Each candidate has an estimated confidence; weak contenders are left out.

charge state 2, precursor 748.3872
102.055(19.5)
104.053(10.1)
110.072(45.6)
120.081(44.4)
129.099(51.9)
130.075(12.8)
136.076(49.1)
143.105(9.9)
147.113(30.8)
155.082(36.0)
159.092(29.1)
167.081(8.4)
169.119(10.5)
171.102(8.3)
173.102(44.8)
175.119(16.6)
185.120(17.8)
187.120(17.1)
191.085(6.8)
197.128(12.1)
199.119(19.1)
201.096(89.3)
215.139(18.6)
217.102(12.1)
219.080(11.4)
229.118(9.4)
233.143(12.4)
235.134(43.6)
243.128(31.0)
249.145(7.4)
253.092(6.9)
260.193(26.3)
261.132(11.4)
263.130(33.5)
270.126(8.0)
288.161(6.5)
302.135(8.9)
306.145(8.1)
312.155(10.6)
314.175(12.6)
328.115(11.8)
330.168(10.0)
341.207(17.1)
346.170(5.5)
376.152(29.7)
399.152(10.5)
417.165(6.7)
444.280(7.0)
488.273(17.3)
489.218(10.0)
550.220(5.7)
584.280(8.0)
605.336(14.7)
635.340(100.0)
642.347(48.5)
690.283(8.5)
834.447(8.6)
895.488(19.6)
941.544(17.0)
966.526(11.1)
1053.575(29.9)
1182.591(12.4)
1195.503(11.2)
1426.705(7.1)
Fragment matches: 147.11 = y_1 +K; 260.19 = y_2 +L; 635.34 = y_5 +PYD; 895.49 = y_7 +FI; 966.53 = y_8 +A; 1053.58 = y_9 +S; 1182.59 = y_10 +E; 314.18 = b_3 +AEL; 306.15 = int. SAF; 312.16 = int. LES-H2O; 330.17 = int. LES; 376.15 = int. PYD; 102.06 = immonium E; 120.08 = immonium F; 136.08 = immonium Y
Peptide call: AELESAFIPYDLK (prob. 0.99)
Formula: C70H106N14O22 | Theoretical neutral mass: 1494.7606 Da | Precursor mass error: -0.5 ppm | Share of listed intensity explained: 32% | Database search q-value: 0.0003 | From protein: RNA cytidine acetyltransferase (NAT10, A0A8V1A820) | Location: 810-822 | Organism: Gallus gallus | Precursor neutral mass: 1494.760 Da | Residues whose order the peaks leave open: A1-L3, F7-I8, P9-D11

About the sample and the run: The sample is from Gallus gallus. The sample: strain: specific-pathogen-free White Leghorn; material: spleen; time: 4 days post-infection. Digestion protease: trypsin. Acquisition was done on Q Exactive.